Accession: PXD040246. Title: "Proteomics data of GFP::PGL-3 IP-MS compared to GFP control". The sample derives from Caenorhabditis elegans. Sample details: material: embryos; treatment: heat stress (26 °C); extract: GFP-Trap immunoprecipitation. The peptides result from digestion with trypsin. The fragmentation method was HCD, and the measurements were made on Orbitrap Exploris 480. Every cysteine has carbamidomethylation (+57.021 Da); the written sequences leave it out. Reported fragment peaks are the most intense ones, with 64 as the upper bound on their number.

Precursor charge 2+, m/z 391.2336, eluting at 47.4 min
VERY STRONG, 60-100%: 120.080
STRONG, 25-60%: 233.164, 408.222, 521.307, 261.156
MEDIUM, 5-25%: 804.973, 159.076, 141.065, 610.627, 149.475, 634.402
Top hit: FLIFGGK, very high
Mass error: -1.0 ppm
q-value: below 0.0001
Protein match: GTP-binding protein Rhes (CELE_ZK669.5, Q1ZXV0)
Organism: Caenorhabditis elegans
Order not shown by the fragments: G5-K7
Matched peaks: y4 at 408.222, y6 at 634.402, b2 at 261.156, b4 at 521.307, a2 at 233.164, F immonium at 120.080